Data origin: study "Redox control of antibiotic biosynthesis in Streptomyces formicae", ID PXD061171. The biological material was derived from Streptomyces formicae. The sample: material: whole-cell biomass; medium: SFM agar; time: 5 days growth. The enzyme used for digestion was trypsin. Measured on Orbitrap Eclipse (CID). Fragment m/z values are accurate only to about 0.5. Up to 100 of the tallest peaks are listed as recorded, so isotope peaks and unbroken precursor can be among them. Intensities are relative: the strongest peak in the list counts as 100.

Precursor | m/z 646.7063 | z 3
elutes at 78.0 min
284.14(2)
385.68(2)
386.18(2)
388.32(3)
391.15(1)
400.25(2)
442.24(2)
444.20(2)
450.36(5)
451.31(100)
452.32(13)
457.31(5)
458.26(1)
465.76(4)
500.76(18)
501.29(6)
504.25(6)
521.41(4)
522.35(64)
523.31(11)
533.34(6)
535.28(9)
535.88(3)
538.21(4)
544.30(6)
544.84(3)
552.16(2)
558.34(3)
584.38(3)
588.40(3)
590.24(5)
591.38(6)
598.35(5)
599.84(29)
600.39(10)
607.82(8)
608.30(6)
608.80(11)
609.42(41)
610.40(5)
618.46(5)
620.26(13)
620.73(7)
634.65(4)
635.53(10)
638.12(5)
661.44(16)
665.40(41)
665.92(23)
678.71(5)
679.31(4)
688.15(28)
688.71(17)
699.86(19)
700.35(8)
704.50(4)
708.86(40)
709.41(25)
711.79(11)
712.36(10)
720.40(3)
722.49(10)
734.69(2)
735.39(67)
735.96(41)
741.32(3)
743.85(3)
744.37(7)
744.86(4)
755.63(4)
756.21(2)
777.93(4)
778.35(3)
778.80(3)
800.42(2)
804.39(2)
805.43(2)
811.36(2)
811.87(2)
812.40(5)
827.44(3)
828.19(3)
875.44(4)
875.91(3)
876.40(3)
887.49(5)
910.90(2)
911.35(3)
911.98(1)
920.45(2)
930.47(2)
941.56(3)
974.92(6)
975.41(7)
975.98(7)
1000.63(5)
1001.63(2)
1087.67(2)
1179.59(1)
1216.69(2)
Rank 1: [TMTpro]-AADVPELSELSAK[TMTpro]
Conf.: 0.99
Modifications: a TMTpro tag on the N-terminus and a TMTpro tag on K13
Formula: C73[13C]14H146N16[15N]4O28
Calculated monoisotopic mass: 1937.0967 Da
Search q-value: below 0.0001
Organism: Streptomyces formicae
Observed mass: 1937.097 Da
Order not fixed by the main ion series: A1-D3, P5-E6
Peaks accounted for: y1+ 451.31, y1+ isotope 452.32, b7++ 500.76, y2+ 522.35, y2+ isotope 523.31, b8-H2O++ 535.28, b9-H2O++ 599.84, b9++ 608.80, y3+ 609.42, y3+ isotope 610.40, b4+ 661.44, b10++ 665.40, y10++ 688.71, b11-H2O++ 699.86, y4-H2O+ 704.50, b11++ 708.86, y4+ 722.49, b12-H2O++ 735.39, b12++ 744.37, b6+ 887.49, b7+ 1000.63, b7+ isotope 1001.63, b8+ 1087.67, b9+ 1216.69